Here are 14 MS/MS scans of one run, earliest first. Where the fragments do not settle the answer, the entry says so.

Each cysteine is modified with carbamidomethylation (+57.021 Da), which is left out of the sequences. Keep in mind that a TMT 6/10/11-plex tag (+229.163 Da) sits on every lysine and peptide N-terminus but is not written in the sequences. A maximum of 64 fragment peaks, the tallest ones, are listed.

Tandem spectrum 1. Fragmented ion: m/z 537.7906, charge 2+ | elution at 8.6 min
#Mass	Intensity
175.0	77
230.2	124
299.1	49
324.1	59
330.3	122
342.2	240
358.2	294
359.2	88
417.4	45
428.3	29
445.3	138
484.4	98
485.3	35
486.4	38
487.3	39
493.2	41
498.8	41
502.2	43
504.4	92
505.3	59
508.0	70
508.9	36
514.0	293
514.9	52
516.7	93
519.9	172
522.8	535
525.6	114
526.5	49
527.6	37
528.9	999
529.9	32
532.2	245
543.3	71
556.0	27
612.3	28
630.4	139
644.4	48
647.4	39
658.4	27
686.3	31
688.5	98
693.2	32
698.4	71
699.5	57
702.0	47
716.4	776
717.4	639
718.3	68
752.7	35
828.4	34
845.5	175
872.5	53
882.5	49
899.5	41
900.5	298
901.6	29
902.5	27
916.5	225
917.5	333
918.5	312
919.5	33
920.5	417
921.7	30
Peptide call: QSSPSPSR
Conf.: 0.99
Modified residues: only the fixed ones | Explained intensity: 52% | Residues whose order the peaks leave open: P4-S5, P6-S7
Assigned peaks:
175.0,y_1+ +R
359.2,y_3+ +PS
543.3,y_5+ +PS
630.4,y_6+ +S
717.4,y_7+ +S
358.2,b_1+ +Q
445.3,b_2+ +S
532.2,b_3+ +S
716.4,b_5+ +PS
900.5,b_7+ +PS
342.2,y_3-NH3+
698.4,b_5-H2O+
882.5,b_7-H2O+
330.3,a_1+
417.4,a_2+
504.4,a_3+
872.5,a_7+
528.9,precursor-H2O++
718.3,y_7+ iso1
901.6,b_7+ iso1

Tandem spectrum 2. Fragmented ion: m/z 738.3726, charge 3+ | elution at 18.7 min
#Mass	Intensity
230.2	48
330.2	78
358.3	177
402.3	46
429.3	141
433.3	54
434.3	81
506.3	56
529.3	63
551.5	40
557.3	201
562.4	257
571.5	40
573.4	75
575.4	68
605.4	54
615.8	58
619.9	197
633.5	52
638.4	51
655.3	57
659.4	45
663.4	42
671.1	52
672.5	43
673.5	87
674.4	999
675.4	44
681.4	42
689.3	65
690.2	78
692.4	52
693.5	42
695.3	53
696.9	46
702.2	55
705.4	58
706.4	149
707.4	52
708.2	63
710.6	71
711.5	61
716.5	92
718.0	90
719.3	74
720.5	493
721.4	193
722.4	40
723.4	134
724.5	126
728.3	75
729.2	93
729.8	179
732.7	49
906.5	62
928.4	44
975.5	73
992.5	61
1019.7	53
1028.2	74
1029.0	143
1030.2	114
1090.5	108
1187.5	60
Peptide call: GDTSQAADDSASTTGSRK
Conf.: 0.90
Modified residues: only the fixed ones | Explained intensity: 14% | Residues whose order the peaks leave open: G1-D2, T3-D8, S10-K18
Assigned peaks:
562.4,y_9++
619.9,y_10++ +D
906.5,y_16++
402.3,b_2+ +GD
975.5,b_8+
1090.5,b_9+ +D
358.3,y_1-H2O+

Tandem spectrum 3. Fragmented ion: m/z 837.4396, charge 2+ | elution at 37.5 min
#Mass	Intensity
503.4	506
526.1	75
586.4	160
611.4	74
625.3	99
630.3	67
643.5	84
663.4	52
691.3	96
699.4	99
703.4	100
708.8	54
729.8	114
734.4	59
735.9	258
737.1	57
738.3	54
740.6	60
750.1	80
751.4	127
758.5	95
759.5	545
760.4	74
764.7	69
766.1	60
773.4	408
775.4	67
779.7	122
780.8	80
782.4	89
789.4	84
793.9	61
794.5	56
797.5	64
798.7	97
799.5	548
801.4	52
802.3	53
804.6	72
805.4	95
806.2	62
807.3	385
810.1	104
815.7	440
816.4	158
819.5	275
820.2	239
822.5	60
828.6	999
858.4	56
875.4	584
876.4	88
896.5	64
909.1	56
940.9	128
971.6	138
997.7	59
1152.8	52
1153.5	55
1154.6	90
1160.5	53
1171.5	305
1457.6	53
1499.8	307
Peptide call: ASDAEGDVAALNRR
Conf.: 0.90
Modified residues: only the fixed ones | Explained intensity: 42% | Residues whose order the peaks leave open: A1-D3, A4-E5, G6-D7, V8-R13
Assigned peaks:
799.5,y_7+
971.6,y_9+ +GD
1171.5,y_11+ +AE
586.4,y_11++
503.4,b_3+ +ASD
703.4,b_5+ +AE
875.4,b_7+ +GD
1499.8,b_13+
611.4,y_5-H2O+
782.4,y_7-NH3+
896.5,y_8-H2O+
1153.5,y_11-H2O+
1154.6,y_11-NH3+
828.6,precursor-H2O++
876.4,b_7+ iso1

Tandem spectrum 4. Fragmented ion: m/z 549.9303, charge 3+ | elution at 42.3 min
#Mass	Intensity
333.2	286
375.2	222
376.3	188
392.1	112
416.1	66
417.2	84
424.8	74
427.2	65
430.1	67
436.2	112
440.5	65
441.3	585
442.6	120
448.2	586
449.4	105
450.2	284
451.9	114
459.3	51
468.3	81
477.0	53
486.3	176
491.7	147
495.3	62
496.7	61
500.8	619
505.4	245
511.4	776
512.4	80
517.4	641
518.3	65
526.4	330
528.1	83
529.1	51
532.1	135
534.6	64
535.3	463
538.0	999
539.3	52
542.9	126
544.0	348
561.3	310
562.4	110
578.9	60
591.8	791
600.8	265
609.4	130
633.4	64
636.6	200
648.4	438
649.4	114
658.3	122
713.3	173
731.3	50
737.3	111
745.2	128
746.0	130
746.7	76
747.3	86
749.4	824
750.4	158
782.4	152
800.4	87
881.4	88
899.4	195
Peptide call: TAS[+79.9663]GSSVTSLDGTR
Conf.: 0.65
Alternative assignments: TASGS[+79.9663]SVTSLDGTR (0.15); T[+79.9663]ASGSSVTSLDGTR (0.10); TASGSS[+79.9663]VTSLDGTR (0.05)
The peaks do not settle the modification site.
Assigned peaks (first sequence):
333.2,y_3+ +GTR
448.2,y_4+ +D
561.3,y_5+ +L
648.4,y_6+ +S
749.4,y_7+ +T
375.2,y_7++
424.8,y_8++ +V
468.3,y_9++ +S
713.3,b_5+
800.4,b_6+ +S
899.4,b_7+ +V
450.2,b_7++
500.8,b_8++ +T
600.8,b_10++ +SL
658.3,b_11++ +D
782.4,b_6-H2O+
881.4,b_7-H2O+
441.3,b_7-H2O++
451.9,b_8-H3PO4++
495.3,b_9-H3PO4++
535.3,b_9-H2O++
591.8,b_10-H2O++
609.4,b_11-H3PO4++
517.4,precursor-H3PO4+++
544.0,precursor-H2O+++
449.4,y_4+ iso1
562.4,y_5+ iso1
649.4,y_6+ iso1
750.4,y_7+ iso1

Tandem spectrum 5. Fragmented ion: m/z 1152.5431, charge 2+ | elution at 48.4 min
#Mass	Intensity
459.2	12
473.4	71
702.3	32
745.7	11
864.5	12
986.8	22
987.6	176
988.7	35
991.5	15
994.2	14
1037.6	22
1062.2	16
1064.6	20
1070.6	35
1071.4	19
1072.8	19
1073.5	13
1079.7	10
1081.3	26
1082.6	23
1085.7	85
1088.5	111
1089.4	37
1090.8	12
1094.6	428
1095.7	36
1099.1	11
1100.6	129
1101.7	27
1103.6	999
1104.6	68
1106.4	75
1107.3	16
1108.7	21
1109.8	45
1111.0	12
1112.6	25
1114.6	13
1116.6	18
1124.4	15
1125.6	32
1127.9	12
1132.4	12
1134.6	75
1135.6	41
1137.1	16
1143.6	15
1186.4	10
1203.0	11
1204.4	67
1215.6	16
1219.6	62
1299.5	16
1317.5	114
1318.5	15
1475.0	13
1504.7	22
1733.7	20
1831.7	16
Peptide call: TQSSS[+79.9663]CEDLPSTTQPK
Conf.: 0.30
Alternative assignments: TQSS[+79.9663]SCEDLPSTTQPK (0.30); TQS[+79.9663]SSCEDLPSTTQPK (0.25)
The peaks do not settle the modification site.
Assigned peaks (first sequence):
473.4,y_2+ +PK
987.6,y_7+
1100.6,y_8+ +L
1089.4,b_7+
1204.4,b_8+ +D
1317.5,b_9+ +L
1082.6,y_8-H2O+
702.3,b_5-H3PO4+
991.5,b_7-H3PO4+
1106.4,b_8-H3PO4+
1186.4,b_8-H2O+
1219.6,b_9-H3PO4+
1299.5,b_9-H2O+
1733.7,b_14-H3PO4+
1103.6,precursor-H3PO4++
988.7,y_7+ iso1
1101.7,y_8+ iso1
1107.3,b_8-H3PO4+ iso1
1318.5,b_9+ iso1

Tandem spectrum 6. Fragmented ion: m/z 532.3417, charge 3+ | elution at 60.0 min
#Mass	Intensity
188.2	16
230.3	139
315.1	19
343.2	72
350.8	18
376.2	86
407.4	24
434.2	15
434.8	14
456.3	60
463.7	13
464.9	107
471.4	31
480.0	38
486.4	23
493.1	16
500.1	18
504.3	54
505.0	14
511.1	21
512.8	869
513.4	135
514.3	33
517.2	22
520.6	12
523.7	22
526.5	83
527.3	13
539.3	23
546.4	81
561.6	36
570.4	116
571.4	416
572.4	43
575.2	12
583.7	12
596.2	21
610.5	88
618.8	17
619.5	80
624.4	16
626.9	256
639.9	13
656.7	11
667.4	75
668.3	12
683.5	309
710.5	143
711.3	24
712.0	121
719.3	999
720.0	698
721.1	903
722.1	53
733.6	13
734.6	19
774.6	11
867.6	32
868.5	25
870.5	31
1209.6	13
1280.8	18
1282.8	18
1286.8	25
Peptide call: LIDKYQK
Conf.: 0.99
Modified residues: only the fixed ones | Explained intensity: 36% | Residues whose order the peaks leave open: none
Assigned peaks:
376.2,y_1+ +K
504.3,y_2+ +Q
667.4,y_3+ +Y
512.8,y_4++ +K
570.4,y_5++ +D
626.9,y_6++ +I
343.2,b_1+ +L
456.3,b_2+ +I
571.4,b_3+ +D
464.9,b_4++ +K
546.4,b_5++ +Y
610.5,b_6++ +Q
486.4,y_2-H2O+
526.5,precursor-H2O+++
572.4,b_3+ iso1
668.3,y_3+ iso1

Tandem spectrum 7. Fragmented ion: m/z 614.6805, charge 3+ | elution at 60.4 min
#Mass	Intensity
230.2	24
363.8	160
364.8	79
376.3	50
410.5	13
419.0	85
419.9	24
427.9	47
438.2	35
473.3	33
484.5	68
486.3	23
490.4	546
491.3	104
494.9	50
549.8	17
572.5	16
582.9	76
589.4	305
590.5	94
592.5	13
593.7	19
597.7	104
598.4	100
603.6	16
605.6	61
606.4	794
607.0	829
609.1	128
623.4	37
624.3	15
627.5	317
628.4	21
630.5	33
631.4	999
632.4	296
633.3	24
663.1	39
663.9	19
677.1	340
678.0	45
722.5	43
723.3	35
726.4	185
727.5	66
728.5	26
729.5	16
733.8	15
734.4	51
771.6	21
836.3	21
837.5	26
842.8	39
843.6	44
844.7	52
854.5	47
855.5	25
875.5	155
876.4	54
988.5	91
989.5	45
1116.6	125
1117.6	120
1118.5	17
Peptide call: ASQDPFLQHVNK
Conf.: 0.99
Modified residues: only the fixed ones | Explained intensity: 70% | Residues whose order the peaks leave open: S2-D4, P5-F6
Assigned peaks:
376.3,y_1+ +K
490.4,y_2+ +N
589.4,y_3+ +V
726.4,y_4+ +H
363.8,y_4++
854.5,y_5+ +Q
427.9,y_5++
484.5,y_6++ +L
606.4,y_8++ +PF
771.6,y_11++ +SQD
631.4,b_4+
875.5,b_6+ +PF
438.2,b_6++
988.5,b_7+ +L
494.9,b_7++
1116.6,b_8+ +Q
627.5,b_9++ +H
677.1,b_10++ +V
473.3,y_2-NH3+
837.5,y_5-NH3+
609.1,precursor-H2O+++
491.3,y_2+ iso1
590.5,y_3+ iso1
632.4,b_4+ iso1
727.5,y_4+ iso1
855.5,y_5+ iso1
876.4,b_6+ iso1
989.5,b_7+ iso1

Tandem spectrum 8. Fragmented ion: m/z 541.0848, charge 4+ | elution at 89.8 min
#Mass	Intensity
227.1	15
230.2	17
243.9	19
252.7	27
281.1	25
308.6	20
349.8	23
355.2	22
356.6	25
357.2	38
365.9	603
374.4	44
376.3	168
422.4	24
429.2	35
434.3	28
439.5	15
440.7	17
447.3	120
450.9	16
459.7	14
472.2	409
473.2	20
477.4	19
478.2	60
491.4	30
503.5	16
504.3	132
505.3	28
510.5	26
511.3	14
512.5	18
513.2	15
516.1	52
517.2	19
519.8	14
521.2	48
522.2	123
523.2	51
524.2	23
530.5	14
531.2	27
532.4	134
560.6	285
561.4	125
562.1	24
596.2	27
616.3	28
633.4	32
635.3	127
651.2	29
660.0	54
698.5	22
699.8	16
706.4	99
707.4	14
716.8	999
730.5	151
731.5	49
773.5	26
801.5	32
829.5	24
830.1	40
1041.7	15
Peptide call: SSLVFKPTLPEQK
Conf.: 0.99
Modified residues: only the fixed ones | Explained intensity: 54% | Residues whose order the peaks leave open: S1-V4, F5-K6, P7-T8
Assigned peaks:
376.3,y_1+ +K
504.3,y_2+ +Q
252.7,y_2++
633.4,y_3+ +E
730.5,y_4+ +P
365.9,y_4++
422.4,y_5++ +L
1041.7,y_7+ +PT
773.5,y_9++ +FK
560.6,b_6++
660.0,b_8++ +PT
716.8,b_9++ +L
829.5,b_11++ +PE
505.3,y_2+ iso1
731.5,y_4+ iso1

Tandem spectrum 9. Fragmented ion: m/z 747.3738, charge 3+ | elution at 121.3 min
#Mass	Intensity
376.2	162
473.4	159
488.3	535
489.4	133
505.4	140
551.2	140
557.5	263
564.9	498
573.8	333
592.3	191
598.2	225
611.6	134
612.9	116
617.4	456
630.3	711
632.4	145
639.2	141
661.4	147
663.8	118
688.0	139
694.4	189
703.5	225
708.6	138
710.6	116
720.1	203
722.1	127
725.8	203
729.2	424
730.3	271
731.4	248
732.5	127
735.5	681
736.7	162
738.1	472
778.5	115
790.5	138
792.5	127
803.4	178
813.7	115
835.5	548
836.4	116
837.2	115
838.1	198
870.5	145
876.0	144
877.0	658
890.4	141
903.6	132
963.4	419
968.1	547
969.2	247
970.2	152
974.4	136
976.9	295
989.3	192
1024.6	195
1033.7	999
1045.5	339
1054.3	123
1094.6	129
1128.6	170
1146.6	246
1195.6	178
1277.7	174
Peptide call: DVLSSNEATMQSMESLLR
Conf.: 0.99
Modified residues: only the fixed ones | Explained intensity: 58% | Residues whose order the peaks leave open: D1-L3, S4-E7, S12-M13, S15-L16
Assigned peaks:
488.3,y_4+
617.4,y_5+ +E
835.5,y_7+ +SM
963.4,y_8+ +Q
1094.6,y_9+ +M
1195.6,y_10+ +T
598.2,y_10++
557.5,b_3+ +DVL
974.4,b_7+
1045.5,b_8+ +A
1146.6,b_9+ +T
573.8,b_9++
1277.7,b_10+ +M
703.5,b_11++ +Q
877.0,b_14++ +SME
976.9,b_16++ +SL
1033.7,b_17++ +L
564.9,b_9-H2O++
630.3,b_10-H2O++
694.4,b_11-H2O++
738.1,b_12-H2O++
803.4,b_13-H2O++
968.1,b_16-H2O++
1024.6,b_17-H2O++
489.4,y_4+ iso1
836.4,y_7+ iso1

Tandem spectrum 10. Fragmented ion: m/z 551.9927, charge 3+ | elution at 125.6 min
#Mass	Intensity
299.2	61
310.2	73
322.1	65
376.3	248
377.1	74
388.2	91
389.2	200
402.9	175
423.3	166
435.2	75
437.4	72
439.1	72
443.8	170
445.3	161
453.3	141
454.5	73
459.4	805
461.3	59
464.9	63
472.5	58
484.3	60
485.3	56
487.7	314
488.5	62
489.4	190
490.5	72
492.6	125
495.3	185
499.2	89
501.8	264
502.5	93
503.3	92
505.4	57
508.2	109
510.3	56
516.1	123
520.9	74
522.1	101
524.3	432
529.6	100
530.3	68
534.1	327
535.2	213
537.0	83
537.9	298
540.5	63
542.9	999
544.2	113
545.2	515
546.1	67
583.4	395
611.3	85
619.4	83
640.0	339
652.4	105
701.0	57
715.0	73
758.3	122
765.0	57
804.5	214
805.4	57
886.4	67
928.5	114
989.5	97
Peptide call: SNIVDMLYLK
Conf.: 0.90
Modified residues: only the fixed ones | Explained intensity: 20% | Residues whose order the peaks leave open: S1-I3, V4-D5
Assigned peaks:
376.3,y_1+ +K
489.4,y_2+ +L
652.4,y_3+ +Y
544.2,b_3+ +SNI
758.3,b_5+ +VD
445.3,b_6++ +M
501.8,b_7++ +L
583.4,b_8++ +Y
640.0,b_9++ +L
377.1,y_1+ iso1
490.5,y_2+ iso1

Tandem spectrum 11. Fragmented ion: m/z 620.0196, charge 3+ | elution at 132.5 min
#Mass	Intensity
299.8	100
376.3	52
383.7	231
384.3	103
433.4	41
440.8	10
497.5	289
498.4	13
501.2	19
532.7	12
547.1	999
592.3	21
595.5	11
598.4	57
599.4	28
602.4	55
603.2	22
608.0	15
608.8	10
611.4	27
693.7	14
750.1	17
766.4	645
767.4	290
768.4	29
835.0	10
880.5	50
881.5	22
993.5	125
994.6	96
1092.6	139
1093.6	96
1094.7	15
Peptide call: FALDFGLVPAPPAGTR
Conf.: 0.90
Modified residues: only the fixed ones | Explained intensity: 88% | Residues whose order the peaks leave open: F1-D4, F5-G6, P9-A10, P11-R16
Assigned peaks:
598.4,y_6+
299.8,y_6++
766.4,y_8+ +PA
383.7,y_8++
433.4,y_9++ +V
592.3,y_12++ +FGL
880.5,b_6+
993.5,b_7+ +L
497.5,b_7++
1092.6,b_8+ +V
547.1,b_8++
599.4,y_6+ iso1
767.4,y_8+ iso1
881.5,b_6+ iso1
994.6,b_7+ iso1
1093.6,b_8+ iso1

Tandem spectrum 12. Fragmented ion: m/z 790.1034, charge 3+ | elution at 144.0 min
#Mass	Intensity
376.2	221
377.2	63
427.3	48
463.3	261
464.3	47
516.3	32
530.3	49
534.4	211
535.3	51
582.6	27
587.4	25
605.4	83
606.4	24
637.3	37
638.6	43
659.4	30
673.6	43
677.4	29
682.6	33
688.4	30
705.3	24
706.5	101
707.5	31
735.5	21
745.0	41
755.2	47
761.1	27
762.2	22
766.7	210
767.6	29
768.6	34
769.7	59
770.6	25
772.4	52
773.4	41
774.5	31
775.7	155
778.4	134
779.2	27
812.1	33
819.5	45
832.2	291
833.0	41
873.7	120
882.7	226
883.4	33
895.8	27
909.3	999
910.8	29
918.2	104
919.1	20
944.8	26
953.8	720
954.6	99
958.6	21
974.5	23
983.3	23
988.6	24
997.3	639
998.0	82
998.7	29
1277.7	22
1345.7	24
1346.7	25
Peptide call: FPYPTQAELSWLTAASK
Conf.: 0.90
Modified residues: only the fixed ones | Explained intensity: 75% | Residues whose order the peaks leave open: F1-Y3, P4-S10
Assigned peaks:
376.2,y_1+ +K
463.3,y_2+ +S
534.4,y_3+ +A
605.4,y_4+ +A
706.5,y_5+ +T
819.5,y_6+ +L
637.3,b_3+ +FPY
682.6,b_10++
775.7,b_11++ +W
832.2,b_12++ +L
882.7,b_13++ +T
918.2,b_14++ +A
953.8,b_15++ +A
997.3,b_16++ +S
587.4,y_4-H2O+
688.4,y_5-H2O+
1345.7,b_10-H2O+
766.7,b_11-H2O++
873.7,b_13-H2O++
909.3,b_14-H2O++
464.3,y_2+ iso1
535.3,y_3+ iso1
606.4,y_4+ iso1
707.5,y_5+ iso1

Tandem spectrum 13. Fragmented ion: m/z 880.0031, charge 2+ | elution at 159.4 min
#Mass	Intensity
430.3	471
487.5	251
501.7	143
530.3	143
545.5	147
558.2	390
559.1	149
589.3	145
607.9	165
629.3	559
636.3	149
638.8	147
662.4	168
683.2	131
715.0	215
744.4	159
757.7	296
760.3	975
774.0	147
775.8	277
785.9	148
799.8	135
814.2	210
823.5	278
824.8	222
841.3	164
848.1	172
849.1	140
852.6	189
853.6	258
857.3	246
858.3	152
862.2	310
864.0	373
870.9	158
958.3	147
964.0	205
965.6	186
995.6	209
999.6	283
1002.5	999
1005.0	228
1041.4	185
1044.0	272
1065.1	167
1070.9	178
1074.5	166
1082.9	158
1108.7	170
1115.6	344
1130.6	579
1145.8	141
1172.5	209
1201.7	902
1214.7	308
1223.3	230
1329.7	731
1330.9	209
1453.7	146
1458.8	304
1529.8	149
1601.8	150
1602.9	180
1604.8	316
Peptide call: AEGAAMLELVGSILR
Conf.: 0.99
Modified residues: only the fixed ones | Explained intensity: 45% | Residues whose order the peaks leave open: G3-A4, L7-E8, G11-R15
Assigned peaks:
999.6,y_9+
1130.6,y_10+ +M
1201.7,y_11+ +A
1329.7,y_13+ +GA
1458.8,y_14+ +E
430.3,b_2+ +AE
558.2,b_4+ +GA
629.3,b_5+ +A
760.3,b_6+ +M
1002.5,b_8+ +LE
1115.6,b_9+ +L
1214.7,b_10+ +V
1453.7,b_13-H2O+
530.3,a_4+
870.9,precursor-H2O++
559.1,b_4+ iso1
1330.9,y_13+ iso1

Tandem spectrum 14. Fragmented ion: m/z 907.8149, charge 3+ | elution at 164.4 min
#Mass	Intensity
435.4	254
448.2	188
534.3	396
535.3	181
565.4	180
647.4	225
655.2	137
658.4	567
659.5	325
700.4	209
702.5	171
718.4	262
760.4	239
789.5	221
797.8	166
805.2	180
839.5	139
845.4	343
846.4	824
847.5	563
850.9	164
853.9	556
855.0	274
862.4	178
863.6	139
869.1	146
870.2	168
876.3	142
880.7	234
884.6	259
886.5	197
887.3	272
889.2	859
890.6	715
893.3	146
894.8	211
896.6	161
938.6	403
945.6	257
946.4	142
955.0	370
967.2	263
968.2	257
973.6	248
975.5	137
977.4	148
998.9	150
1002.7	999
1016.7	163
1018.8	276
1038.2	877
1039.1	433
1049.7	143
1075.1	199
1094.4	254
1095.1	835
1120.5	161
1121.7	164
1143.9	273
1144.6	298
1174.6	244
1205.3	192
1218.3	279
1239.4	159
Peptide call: AFPLPMSFGQDVDAAVGAALVM[+15.9949]LR
Conf.: 0.99
Modified residues: oxidation on M22 | Explained intensity: 47% | Residues whose order the peaks leave open: A1-F2, P3-L4, P5-M6, G9-V12, D13-A14, M22-R24
Assigned peaks:
435.4,y_3+ +M[+15.9949]LR
534.3,y_4+ +V
647.4,y_5+ +L
718.4,y_6+ +A
789.5,y_7+ +A
846.4,y_8+ +G
945.6,y_9+ +V
1016.7,y_10+ +A
448.2,b_2+ +AF
658.4,b_4+ +PL
886.5,b_6+ +PM
973.6,b_7+ +S
1120.5,b_8+ +F
760.4,b_12++
853.9,b_14++ +DA
889.2,b_15++ +A
938.6,b_16++ +V
967.2,b_17++ +G
1002.7,b_18++ +A
1038.2,b_19++ +A
535.3,y_4+ iso1
847.5,y_8+ iso1

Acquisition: The sample was obtained from Homo sapiens. Experimental condition: fraction: 5. The digest was prepared with trypsin. Instrument: Orbitrap Fusion Lumos, CID. Fragment tolerance: 0.5 m/z.